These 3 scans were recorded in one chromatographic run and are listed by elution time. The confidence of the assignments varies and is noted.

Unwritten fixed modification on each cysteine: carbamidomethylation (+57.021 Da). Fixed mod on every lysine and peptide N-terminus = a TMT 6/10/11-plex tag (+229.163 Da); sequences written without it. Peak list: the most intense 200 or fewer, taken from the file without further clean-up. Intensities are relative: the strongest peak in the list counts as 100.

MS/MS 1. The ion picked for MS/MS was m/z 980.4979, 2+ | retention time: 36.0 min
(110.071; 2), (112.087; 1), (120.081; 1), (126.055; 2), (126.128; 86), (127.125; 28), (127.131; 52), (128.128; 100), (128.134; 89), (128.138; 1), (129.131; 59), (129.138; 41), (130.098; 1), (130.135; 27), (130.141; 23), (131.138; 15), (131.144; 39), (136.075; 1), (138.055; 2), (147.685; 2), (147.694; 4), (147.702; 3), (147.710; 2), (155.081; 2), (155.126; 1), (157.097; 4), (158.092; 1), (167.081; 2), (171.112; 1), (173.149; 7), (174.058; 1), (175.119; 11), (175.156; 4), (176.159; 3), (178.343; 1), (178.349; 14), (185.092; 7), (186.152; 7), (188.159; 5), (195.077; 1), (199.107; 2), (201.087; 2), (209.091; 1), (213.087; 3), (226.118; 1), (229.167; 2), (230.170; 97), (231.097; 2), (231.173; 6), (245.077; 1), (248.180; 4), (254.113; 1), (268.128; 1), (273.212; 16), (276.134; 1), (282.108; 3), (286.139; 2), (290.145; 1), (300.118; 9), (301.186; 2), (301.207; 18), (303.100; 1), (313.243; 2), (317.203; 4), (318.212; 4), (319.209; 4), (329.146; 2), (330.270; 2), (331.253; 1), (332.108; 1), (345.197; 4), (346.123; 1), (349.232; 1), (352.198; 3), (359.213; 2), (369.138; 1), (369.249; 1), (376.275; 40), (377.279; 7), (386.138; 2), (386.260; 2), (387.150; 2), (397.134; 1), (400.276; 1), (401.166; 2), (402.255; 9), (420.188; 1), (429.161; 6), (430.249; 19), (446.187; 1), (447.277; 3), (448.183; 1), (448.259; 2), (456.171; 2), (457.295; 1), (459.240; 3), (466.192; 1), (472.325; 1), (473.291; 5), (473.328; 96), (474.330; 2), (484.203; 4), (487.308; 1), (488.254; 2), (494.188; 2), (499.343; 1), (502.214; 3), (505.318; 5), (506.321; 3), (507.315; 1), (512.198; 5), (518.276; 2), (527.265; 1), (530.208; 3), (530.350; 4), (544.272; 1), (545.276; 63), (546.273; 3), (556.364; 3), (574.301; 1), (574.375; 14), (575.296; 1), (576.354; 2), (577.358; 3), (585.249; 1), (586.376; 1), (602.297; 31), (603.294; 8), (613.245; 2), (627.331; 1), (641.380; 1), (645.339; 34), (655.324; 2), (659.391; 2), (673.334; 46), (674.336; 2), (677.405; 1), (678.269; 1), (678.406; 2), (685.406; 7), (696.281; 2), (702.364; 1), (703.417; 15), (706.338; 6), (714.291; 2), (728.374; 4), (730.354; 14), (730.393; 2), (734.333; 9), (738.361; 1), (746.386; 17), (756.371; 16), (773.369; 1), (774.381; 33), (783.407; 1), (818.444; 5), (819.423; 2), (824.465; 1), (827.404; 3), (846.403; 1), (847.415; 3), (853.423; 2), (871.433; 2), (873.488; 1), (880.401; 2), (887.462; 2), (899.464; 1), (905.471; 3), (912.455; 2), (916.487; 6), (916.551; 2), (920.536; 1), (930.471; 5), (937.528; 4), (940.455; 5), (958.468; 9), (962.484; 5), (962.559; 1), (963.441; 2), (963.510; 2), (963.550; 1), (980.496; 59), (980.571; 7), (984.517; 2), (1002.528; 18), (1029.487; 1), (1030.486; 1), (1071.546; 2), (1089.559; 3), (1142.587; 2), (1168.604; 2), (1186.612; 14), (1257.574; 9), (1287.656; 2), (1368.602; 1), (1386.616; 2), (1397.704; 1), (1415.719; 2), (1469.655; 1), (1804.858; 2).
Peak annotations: 376.275 [y1 +K], 473.328 [y2 +P], 574.375 [y3 +T], 703.417 [y4 +E], 818.444 [y5 +N[Deamidated]], 905.471 [y6 +S], 1002.528 [y7 +P], 1089.559 [y8 +S], 1186.612 [y9 +P], 1287.656 [y10 +T], 1415.719 [y12 +GA], 301.207 [b1 +A], 430.249 [b2 +E], 545.276 [b3 +D], 602.297 [b4 +G], 673.334 [b5 +A], 774.381 [b6 +T], 871.433 [b7 +P], 958.468 [b8 +S], 1257.574 [b11 +PSN[Deamidated]], 1386.616 [b12 +E], 556.364 [y3-H2O], 685.406 [y4-H2O], 887.462 [y6-H2O], 984.517 [y7-H2O], 1071.546 [y8-H2O], 1168.604 [y9-H2O], 1397.704 [y12-H2O], 527.265 [b3-H2O], 655.324 [b5-H2O], 756.371 [b6-H2O], 853.423 [b7-H2O], 940.455 [b8-H2O], 1368.602 [b12-H2O], 1469.655 [b13-H2O], 273.212 [a1], 402.255 [a2], 574.301 [a4], 645.339 [a5], 746.386 [a6], 930.471 [a8], 980.496 [precursor 2+], 157.097 [int. PS-CO], 167.081 [int. PS-H2O], 171.112 [int. TP-CO], 185.092 [int. PS], 199.107 [int. TP], 213.087 [int. ET-H2O], 231.097 [int. ET], 245.077 [int. ED], 268.128 [int. TPS-H2O], 282.108 [int. PSN[Deamidated]-H2O], 286.139 [int. TPS], 300.118 [int. PSN[Deamidated]], 332.108 [int. SN[Deamidated]E], 346.123 [int. N[Deamidated]ET], 387.150 [int. SPSN[Deamidated]], 429.161 [int. PSN[Deamidated]E], 484.203 [int. PSPSN[Deamidated]], 530.208 [int. PSN[Deamidated]ET], 613.245 [int. PSPSN[Deamidated]E], 230.170 [tag ion], 126.128 [reporter], 127.125 [reporter], 127.131 [reporter], 128.128 [reporter], 128.134 [reporter], 128.138 [reporter], 129.131 [reporter], 129.138 [reporter], 130.135 [reporter], 130.141 [reporter], 131.138 [reporter], 131.144 [reporter], 231.173 [tag ion iso1], 377.279 [y1 iso1], 474.330 [y2 iso1], 674.336 [b5 iso1]
Rank 1: AEDGATPSPSN[Deamidated]ETPK
Certainty: secure, 99%

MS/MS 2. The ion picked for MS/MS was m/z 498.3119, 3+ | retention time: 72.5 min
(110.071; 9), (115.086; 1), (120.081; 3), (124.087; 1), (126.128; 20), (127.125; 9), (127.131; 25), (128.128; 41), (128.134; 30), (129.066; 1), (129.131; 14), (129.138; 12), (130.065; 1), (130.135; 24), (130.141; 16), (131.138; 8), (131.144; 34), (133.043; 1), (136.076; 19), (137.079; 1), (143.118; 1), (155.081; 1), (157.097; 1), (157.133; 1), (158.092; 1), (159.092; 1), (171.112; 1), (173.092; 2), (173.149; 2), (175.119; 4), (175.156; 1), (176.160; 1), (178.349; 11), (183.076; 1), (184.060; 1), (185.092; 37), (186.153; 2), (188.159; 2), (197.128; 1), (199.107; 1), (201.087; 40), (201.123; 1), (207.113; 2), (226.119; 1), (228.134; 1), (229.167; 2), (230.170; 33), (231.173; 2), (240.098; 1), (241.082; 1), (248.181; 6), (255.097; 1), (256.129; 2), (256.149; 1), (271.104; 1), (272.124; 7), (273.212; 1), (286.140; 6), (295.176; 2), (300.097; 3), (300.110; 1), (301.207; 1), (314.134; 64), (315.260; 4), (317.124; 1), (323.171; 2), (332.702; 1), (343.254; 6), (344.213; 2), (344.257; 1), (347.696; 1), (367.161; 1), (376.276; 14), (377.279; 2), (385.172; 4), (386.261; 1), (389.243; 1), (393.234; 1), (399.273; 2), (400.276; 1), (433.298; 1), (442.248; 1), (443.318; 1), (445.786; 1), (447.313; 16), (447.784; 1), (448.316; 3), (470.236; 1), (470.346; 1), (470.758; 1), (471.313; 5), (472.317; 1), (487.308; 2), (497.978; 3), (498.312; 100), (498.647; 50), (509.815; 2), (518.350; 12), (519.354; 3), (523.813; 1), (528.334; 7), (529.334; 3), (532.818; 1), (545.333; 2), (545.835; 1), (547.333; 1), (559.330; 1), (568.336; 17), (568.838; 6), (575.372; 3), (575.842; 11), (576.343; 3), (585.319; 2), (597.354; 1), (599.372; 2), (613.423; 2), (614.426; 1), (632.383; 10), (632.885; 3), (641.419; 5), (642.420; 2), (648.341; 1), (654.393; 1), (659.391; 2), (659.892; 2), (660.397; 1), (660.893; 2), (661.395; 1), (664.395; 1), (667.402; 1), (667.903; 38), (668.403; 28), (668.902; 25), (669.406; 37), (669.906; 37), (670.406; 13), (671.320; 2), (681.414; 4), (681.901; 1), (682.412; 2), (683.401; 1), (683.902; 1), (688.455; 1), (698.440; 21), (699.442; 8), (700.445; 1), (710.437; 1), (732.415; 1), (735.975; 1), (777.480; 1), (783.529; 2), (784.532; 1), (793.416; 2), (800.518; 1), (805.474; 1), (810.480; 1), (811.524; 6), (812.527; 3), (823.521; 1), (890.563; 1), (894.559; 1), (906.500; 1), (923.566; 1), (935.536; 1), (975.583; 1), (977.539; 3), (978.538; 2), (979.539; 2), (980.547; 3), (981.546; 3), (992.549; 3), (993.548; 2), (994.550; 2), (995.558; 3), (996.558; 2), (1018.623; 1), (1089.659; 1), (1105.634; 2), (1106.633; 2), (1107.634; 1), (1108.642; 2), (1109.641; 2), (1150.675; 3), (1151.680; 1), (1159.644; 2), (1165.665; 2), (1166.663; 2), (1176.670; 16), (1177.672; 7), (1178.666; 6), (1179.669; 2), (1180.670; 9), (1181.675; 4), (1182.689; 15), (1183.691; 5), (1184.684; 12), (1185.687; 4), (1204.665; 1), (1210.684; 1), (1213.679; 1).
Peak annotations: 376.276 [y1 +K], 447.313 [y2 +A], 518.350 [y3 +A], 681.414 [y4 +Y], 343.254 [b1 +I], 471.313 [b2 +Q], 528.334 [b3 +G], 641.419 [b4 +L], 698.440 [b5 +G], 811.524 [b6 +L], 389.243 [y5-NH3 2+], 315.260 [a1], 443.318 [a2], 613.423 [a4], 783.529 [a6], 497.978 [precursor 3+], 136.076 [imm. Y], 230.170 [tag ion], 126.128 [reporter], 127.125 [reporter], 127.131 [reporter], 128.128 [reporter], 128.134 [reporter], 129.131 [reporter], 129.138 [reporter], 130.135 [reporter], 130.141 [reporter], 131.138 [reporter], 131.144 [reporter], 137.079 [imm. Y iso1], 231.173 [tag ion iso1], 344.257 [b1 iso1], 377.279 [y1 iso1], 448.316 [y2 iso1], 472.317 [b2 iso1], 498.312 [precursor 3+ iso1], 498.647 [precursor 3+ iso2], 519.354 [y3 iso1], 529.334 [b3 iso1], 614.426 [a4 iso1], 642.420 [b4 iso1], 682.412 [y4 iso1], 699.442 [b5 iso1], 700.445 [b5 iso2], 784.532 [a6 iso1], 812.527 [b6 iso1]
Rank 1: IQGLGLYAAK picked at isotope +1
Certainty: probable, 90%

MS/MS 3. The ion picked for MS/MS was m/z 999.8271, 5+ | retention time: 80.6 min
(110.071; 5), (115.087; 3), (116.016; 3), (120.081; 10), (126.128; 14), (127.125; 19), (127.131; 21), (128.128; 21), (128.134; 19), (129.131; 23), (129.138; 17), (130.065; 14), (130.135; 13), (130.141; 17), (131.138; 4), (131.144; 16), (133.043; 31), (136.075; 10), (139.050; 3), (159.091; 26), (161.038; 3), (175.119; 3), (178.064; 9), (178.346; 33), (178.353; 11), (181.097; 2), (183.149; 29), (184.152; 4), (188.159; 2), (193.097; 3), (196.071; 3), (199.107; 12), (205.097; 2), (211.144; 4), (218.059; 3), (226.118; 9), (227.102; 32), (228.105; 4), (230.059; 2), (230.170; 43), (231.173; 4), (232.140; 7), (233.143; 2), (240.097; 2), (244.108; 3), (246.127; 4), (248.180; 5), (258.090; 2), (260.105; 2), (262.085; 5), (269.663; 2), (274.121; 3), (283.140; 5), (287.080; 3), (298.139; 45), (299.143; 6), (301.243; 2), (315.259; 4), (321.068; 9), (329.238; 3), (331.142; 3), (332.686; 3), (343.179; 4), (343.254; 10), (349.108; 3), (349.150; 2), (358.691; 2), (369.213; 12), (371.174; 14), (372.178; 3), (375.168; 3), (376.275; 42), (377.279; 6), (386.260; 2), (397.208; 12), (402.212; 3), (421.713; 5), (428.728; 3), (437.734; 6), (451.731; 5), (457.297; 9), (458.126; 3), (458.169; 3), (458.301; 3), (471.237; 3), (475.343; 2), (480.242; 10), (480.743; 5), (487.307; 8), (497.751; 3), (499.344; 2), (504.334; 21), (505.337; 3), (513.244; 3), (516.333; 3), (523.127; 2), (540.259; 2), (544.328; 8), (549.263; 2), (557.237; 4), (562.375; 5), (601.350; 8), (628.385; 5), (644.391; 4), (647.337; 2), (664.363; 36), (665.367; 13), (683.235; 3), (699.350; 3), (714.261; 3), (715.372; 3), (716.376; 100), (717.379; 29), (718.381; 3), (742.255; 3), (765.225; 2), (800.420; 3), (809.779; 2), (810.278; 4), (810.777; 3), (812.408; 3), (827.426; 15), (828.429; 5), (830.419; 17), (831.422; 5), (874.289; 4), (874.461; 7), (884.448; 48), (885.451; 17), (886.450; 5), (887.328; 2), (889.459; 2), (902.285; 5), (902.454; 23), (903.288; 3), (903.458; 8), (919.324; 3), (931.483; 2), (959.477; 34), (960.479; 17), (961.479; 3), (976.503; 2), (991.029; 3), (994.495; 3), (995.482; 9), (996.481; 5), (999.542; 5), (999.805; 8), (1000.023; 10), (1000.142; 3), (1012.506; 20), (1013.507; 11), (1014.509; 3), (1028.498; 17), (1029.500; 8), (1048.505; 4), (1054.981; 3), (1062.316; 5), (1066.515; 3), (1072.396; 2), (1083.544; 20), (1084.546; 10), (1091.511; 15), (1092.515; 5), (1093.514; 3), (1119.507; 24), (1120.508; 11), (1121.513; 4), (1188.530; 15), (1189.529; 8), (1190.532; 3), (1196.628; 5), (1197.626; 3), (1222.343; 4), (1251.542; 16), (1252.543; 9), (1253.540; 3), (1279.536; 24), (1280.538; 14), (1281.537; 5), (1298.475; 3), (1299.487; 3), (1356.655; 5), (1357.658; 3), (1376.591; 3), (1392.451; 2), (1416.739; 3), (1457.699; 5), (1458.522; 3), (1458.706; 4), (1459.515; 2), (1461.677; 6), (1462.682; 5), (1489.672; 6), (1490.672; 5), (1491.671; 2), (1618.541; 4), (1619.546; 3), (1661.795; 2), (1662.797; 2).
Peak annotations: 376.275 [y1 +K], 504.334 [y2 +Q], 664.363 [y3 +C], 332.686 [y3 2+], 827.426 [y4 +Y], 884.448 [y5 +G], 1012.506 [y6 +Q], 1083.544 [y7 +A], 1196.628 [y8 +L], 1356.655 [y9 +C], 1457.699 [y10 +T], 1661.795 [y12 +GF], 343.254 [b1 +L], 457.297 [b2 +N], 544.328 [b3 +S], 601.350 [b4 +G], 716.376 [b5 +D], 902.454 [b6 +W], 959.477 [b7 +G], 1119.507 [b8 +C], 1279.536 [b9 +C], 1376.591 [b10 +P], 1489.672 [b11 +I], 487.307 [y2-NH3], 647.337 [y3-NH3], 995.482 [y6-NH3], 1066.515 [y7-NH3], 699.350 [b5-NH3], 315.259 [a1], 516.333 [a3], 874.461 [a6], 931.483 [a7], 1091.511 [a8], 1251.542 [a9], 1461.677 [a11], 183.149 [int. PI-CO], 199.107 [int. PE-CO], 205.097 [int. GF], 211.144 [int. PI], 218.059 [int. GC], 226.118 [int. PQ], 227.102 [int. PE], 244.108 [int. WG], 246.127 [int. CL-CO], 258.090 [int. CP], 260.105 [int. VC], 262.085 [int. TC], 274.121 [int. CL], 283.140 [int. PQG], 298.139 [int. PEA], 321.068 [int. CC], 331.142 [int. AVC], 349.150 [int. QGY], 371.174 [int. CPI], 375.168 [int. TCL], 397.208 [int. PEAV], 458.126 [int. HCC], 523.127 [int. CCSD], 557.237 [int. PEAVC], 110.071 [imm. H], 120.081 [imm. F], 133.043 [imm. C(cam)], 136.075 [imm. Y], 159.091 [imm. W], 230.170 [tag ion], 126.128 [reporter], 127.125 [reporter], 127.131 [reporter], 128.128 [reporter], 128.134 [reporter], 129.131 [reporter], 129.138 [reporter], 130.135 [reporter], 130.141 [reporter], 131.138 [reporter], 131.144 [reporter], 184.152 [int. PI-CO iso1], 228.105 [int. PE iso1], 231.173 [tag ion iso1], 299.143 [int. PEA iso1], 372.178 [int. CPI iso1], 377.279 [y1 iso1], 458.301 [b2 iso1], 505.337 [y2 iso1], 665.367 [y3 iso1], 717.379 [b5 iso1], 718.381 [b5 iso2], 828.429 [y4 iso1], 885.451 [y5 iso1], 886.450 [y5 iso2], 903.458 [b6 iso1], 960.479 [b7 iso1], 961.479 [b7 iso2], 996.481 [y6-NH3 iso1], 1013.507 [y6 iso1], 1014.509 [y6 iso2], 1084.546 [y7 iso1], 1092.515 [a8 iso1], 1093.514 [a8 iso2], 1120.508 [b8 iso1], 1121.513 [b8 iso2], 1197.626 [y8 iso1], 1252.543 [a9 iso1], 1253.540 [a9 iso2], 1280.538 [b9 iso1], 1281.537 [b9 iso2], 1357.658 [y9 iso1], 1458.706 [y10 iso1], 1462.682 [a11 iso1], 1490.672 [b11 iso1], 1491.671 [b11 iso2], 1662.797 [y12 iso1]
Rank 1: LNSGDWGCCPIPEAVCCSDNQHCCPQGFTCLAQGYCQK picked at isotope +2
Certainty: uncertain, 55%
Competing matches: LNSGDWGCCPIPEAVCCSDN[Deamidated]QHCCPQGFTCLAQGYCQK picked at isotope +1 (outside chance, 25%); LNSGDWGCCPIPEAVCCSDNQ[Deamidated]HCCPQGFTCLAQGYCQK picked at isotope +1 (outside chance, 5%); LNSGDWGCCPIPEAVCCSDNQHCCPQ[Deamidated]GFTCLAQGYCQK picked at isotope +1 (outside chance, 5%)
The 1 Da shift has two readings: isotope or deamidation.

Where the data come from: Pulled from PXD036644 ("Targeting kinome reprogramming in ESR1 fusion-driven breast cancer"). Species in the dataset: Homo sapiens and Mus musculus. Sample details: material: patient-derived xenograft tumor; clinical group: ER-positive breast cancer; fraction: 04. The protease used was trypsin. Spectra were recorded on LTQ Orbitrap using HCD fragmentation.